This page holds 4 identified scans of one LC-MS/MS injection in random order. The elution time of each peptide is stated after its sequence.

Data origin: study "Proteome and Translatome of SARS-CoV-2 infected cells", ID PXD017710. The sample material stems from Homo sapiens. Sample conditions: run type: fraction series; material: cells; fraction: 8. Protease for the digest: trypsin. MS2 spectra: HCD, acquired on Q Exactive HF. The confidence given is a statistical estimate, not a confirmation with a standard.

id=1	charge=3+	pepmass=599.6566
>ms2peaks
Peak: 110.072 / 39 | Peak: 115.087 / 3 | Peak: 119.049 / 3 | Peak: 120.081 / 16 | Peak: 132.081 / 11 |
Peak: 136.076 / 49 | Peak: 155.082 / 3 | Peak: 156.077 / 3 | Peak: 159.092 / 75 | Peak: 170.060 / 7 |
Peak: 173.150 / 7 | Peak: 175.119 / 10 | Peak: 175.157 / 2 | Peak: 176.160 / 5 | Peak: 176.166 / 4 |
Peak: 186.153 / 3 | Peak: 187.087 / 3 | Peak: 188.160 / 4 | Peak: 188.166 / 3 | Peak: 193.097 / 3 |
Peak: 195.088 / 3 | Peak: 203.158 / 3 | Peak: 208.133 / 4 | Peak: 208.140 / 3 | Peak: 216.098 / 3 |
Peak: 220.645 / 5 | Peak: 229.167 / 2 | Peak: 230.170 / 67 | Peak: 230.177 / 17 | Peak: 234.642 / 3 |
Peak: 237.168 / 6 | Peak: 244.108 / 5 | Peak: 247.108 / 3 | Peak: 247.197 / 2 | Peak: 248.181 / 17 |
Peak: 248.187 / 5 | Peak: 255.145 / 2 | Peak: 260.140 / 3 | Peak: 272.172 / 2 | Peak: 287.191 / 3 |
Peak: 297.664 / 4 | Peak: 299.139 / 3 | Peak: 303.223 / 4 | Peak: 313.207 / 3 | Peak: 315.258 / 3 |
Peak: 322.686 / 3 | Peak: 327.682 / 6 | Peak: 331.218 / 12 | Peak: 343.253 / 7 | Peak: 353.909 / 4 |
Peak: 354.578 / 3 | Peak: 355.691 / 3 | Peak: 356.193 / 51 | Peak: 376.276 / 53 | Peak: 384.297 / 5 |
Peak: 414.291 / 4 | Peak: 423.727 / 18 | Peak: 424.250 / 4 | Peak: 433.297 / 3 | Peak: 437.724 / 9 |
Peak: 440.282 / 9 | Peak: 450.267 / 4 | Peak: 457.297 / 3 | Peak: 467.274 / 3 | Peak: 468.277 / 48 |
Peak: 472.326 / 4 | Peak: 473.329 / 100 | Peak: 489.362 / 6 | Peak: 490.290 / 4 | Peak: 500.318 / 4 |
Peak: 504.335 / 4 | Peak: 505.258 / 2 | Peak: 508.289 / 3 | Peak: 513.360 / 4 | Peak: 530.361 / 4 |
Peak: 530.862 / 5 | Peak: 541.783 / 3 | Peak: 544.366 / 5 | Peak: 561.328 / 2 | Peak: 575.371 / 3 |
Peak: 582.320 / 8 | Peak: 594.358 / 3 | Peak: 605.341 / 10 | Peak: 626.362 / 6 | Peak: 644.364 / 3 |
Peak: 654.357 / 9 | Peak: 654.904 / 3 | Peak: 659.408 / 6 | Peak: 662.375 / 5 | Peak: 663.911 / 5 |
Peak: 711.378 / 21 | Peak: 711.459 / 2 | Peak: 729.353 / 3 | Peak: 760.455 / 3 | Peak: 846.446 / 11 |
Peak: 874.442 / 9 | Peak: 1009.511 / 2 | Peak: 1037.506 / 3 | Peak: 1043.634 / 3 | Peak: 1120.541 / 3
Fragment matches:
- 376.276: y1
- 473.329: y2
- 237.168: y2++
- 659.408: y3
- 760.455: y4
- 331.218: b1
- 468.277: b2
- 234.642: b2++
- 654.357: b3
- 327.682: b3++
- 711.378: b4
- 356.193: b4++
- 874.442: b5
- 437.724: b5++
- 1037.506: b6
- 450.267: b2-H2O
- 1120.541: b7-H2O
- 303.223: a1
- 440.282: a2
- 626.362: a3
- 846.446: a5
- 1009.511: a6
- 244.108: int WG
- 110.072: imm H
- 136.076: imm Y
- 159.092: imm W
- 230.170: tag ion
Best hit: [TMT6plex]-THWGYYTWPK[TMT6plex] - confident, 99%
Eluted at 75.4 min

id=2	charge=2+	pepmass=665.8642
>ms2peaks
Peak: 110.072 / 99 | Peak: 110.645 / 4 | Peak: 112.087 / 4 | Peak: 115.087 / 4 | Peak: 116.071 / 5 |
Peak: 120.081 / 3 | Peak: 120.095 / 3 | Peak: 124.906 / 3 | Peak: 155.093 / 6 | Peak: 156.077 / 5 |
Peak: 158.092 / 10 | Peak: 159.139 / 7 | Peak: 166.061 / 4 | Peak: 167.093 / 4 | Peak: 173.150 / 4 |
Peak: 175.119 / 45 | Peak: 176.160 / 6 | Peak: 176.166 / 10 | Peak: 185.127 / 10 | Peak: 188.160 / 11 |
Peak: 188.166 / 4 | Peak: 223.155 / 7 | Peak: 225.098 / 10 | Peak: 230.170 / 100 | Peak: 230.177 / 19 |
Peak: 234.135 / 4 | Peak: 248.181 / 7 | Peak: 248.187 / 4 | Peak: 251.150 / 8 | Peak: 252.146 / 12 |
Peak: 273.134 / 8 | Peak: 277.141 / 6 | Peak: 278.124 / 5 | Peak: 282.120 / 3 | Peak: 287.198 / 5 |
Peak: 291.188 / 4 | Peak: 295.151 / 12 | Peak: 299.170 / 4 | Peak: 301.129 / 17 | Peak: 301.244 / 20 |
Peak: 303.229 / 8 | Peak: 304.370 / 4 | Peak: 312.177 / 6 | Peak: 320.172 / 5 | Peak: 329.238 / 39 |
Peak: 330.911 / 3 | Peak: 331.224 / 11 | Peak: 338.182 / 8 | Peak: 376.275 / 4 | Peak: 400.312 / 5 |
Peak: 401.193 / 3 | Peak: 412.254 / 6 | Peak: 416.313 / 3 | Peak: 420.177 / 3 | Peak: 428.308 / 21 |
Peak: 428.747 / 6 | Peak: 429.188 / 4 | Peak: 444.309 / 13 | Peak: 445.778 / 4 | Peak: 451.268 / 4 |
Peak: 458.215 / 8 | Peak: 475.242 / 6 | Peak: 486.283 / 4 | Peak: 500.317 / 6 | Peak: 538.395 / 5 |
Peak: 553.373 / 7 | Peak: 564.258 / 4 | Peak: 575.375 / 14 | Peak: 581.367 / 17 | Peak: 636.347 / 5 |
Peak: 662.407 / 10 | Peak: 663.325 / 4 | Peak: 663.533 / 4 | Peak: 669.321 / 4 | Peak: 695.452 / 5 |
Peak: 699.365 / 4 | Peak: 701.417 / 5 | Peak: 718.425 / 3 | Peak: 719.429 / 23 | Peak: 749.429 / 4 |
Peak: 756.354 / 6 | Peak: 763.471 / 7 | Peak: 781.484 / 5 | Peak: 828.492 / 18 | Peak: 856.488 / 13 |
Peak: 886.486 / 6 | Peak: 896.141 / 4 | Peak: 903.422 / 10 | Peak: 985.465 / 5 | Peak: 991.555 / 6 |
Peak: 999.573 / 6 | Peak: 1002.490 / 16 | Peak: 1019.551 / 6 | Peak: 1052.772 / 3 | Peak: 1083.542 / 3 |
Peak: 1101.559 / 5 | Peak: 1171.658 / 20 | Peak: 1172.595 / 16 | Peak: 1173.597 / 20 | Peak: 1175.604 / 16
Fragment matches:
- 175.119: y1
- 312.177: y2
- 475.242: y3
- 669.321: y5
- 756.354: y6
- 903.422: y7
- 1002.490: y8
- 329.238: b1
- 428.308: b2
- 575.375: b3
- 662.407: b4
- 719.429: b5
- 856.488: b6
- 428.747: b6++
- 1019.551: b7
- 158.092: y1-NH3
- 295.151: y2-NH3
- 458.215: y3-NH3
- 985.465: y8-NH3
- 701.417: b5-H2O
- 301.244: a1
- 400.312: a2
- 828.492: a6
- 991.555: a7
- 282.120: int SGH
- 429.188: int FSGH
- 110.072: imm H
- 112.087: imm R-NH3
- 120.081: imm F
- 230.170: tag ion
Best hit: [TMT6plex]-VVFSGHYHR - confident, 99%
Eluted at 22.0 min

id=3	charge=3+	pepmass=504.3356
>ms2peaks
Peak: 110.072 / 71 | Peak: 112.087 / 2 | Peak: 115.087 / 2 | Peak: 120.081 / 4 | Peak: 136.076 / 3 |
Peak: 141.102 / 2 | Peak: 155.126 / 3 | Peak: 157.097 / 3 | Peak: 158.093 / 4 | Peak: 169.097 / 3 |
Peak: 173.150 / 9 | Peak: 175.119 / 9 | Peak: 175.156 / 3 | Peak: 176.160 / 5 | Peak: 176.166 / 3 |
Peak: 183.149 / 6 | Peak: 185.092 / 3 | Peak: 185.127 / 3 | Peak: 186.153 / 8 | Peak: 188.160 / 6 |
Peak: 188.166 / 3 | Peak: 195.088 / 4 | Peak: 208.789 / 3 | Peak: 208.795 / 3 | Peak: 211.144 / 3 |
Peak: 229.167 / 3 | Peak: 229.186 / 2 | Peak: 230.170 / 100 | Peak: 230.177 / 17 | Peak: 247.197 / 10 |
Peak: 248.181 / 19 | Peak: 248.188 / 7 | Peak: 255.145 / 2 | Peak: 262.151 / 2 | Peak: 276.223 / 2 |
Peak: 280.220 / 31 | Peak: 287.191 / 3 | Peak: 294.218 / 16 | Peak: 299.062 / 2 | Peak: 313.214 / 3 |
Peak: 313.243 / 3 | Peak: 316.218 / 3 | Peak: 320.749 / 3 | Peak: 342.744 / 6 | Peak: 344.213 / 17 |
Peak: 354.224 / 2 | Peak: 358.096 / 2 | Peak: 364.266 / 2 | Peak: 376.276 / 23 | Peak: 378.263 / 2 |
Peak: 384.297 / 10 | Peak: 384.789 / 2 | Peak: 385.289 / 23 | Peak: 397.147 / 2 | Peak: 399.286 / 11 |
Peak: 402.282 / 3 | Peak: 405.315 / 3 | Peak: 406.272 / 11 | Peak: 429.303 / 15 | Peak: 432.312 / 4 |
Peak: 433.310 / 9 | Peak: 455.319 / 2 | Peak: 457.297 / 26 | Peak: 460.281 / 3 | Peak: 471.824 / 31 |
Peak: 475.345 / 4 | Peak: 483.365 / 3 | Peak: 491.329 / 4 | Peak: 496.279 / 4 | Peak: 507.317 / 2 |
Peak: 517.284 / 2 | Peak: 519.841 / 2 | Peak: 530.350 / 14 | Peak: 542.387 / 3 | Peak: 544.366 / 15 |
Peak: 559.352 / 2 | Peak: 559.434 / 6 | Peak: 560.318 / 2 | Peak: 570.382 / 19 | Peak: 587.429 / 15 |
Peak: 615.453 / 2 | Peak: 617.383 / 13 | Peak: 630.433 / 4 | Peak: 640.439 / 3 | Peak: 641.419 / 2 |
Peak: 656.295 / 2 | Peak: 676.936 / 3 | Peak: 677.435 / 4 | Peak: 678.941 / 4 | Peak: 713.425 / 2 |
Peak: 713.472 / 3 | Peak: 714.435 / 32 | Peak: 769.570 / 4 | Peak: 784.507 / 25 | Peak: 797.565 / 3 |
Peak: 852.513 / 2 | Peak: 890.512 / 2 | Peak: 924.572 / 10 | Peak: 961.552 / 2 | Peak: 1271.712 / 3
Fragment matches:
- 376.276: y1
- 530.350: y3
- 617.383: y4
- 714.435: y5
- 924.572: y7
- 587.429: b1
- 294.218: b1++
- 342.744: b2++
- 797.565: b3
- 399.286: b3++
- 491.329: b5++
- 519.841: b6++
- 455.319: y2-H2O
- 559.434: a1
- 769.570: a3
- 230.170: tag ion
Best hit: [TMT6plex]-K[TMT6plex]PLPSGPK[TMT6plex] - confident, 99%
Eluted at 38.6 min

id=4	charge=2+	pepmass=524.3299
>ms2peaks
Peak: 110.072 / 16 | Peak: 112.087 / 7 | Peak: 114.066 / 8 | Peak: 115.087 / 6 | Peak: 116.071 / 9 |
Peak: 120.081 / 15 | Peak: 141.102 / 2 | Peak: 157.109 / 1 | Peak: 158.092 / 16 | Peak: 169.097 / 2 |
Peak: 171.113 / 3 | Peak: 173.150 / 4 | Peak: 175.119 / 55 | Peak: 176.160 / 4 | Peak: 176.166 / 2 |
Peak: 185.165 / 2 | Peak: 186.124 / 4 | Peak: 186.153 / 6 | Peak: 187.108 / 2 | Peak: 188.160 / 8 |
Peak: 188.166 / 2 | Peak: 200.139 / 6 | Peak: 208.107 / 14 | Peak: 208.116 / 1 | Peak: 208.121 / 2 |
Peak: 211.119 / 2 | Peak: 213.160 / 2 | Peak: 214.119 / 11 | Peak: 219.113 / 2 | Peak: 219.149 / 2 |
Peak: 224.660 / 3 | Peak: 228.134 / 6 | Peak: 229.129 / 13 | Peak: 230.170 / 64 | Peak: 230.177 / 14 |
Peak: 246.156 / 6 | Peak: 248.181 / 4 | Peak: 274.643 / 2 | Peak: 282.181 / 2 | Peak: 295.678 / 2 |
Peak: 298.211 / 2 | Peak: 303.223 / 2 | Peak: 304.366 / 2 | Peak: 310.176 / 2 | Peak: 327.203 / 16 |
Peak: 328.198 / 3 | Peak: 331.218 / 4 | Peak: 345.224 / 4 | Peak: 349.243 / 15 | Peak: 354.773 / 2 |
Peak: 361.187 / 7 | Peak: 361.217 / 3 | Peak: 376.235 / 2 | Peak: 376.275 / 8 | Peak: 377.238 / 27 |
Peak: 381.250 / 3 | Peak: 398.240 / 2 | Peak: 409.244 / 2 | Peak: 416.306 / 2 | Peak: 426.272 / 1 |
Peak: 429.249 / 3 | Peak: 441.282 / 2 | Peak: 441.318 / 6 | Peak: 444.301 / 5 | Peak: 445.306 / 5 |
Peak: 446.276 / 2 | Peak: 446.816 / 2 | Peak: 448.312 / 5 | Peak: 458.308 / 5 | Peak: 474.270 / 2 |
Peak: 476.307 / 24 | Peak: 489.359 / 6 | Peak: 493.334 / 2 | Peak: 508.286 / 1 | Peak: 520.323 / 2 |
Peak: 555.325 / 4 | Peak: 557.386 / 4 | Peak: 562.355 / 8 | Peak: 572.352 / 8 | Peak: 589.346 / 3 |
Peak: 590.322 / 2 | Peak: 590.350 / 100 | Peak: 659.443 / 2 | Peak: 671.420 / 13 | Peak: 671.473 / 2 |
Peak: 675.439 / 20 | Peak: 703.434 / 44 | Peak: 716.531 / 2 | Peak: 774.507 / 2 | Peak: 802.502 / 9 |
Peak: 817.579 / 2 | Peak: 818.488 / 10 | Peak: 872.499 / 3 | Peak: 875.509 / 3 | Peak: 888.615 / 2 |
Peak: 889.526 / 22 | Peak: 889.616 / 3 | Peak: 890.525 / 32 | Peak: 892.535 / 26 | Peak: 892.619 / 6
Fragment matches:
- 175.119: y1
- 246.156: y2
- 345.224: y3
- 458.308: y4
- 572.352: y5
- 671.420: y6
- 377.238: b1
- 476.307: b2
- 590.350: b3
- 703.434: b4
- 802.502: b5
- 157.109: y1-H2O
- 158.092: y1-NH3
- 229.129: y2-NH3
- 328.198: y3-NH3
- 441.282: y4-NH3
- 555.325: y5-NH3
- 349.243: a1
- 448.312: a2
- 562.355: a3
- 675.439: a4
- 774.507: a5
- 171.113: int VA
- 185.165: int LV-CO
- 186.124: int VN-CO
- 200.139: int NL-CO
- 213.160: int LV
- 214.119: int VN
- 228.134: int NL
- 327.203: int VNL
- 398.240: int NLVA
- 426.272: int VNLV
- 112.087: imm R-NH3
- 120.081: imm F
- 230.170: tag ion
Best hit: [TMT6plex]-FVNLVAR - confident, 99%
Eluted at 69.9 min